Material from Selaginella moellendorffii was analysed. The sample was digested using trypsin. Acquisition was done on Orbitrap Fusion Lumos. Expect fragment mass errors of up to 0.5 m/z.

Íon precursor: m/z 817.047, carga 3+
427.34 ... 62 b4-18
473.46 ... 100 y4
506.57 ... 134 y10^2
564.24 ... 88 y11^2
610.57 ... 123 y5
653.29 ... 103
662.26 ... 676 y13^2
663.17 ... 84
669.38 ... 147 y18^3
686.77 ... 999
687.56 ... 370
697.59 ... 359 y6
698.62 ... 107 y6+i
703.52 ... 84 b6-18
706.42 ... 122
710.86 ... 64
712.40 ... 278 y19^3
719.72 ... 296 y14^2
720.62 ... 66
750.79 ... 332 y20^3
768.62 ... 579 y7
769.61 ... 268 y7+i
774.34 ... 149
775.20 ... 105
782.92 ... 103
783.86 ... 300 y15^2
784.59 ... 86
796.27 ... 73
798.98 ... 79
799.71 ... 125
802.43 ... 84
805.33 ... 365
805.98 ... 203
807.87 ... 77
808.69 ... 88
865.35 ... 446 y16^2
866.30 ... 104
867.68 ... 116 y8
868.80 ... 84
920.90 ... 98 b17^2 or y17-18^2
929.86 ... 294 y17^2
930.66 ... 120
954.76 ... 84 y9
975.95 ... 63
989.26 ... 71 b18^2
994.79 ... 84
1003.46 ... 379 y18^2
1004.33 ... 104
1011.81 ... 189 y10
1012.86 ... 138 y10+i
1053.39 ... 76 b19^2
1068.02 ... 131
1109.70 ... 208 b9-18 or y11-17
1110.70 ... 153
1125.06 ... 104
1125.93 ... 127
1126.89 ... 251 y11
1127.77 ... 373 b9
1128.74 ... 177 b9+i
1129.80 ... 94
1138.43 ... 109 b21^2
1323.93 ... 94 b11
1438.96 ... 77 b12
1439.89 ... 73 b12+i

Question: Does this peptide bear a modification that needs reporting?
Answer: No, none.

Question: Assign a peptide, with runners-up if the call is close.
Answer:
  EADEFEYKDPVDGSVASHQGIR: 0.99

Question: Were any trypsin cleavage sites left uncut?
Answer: The count is 1, after K8.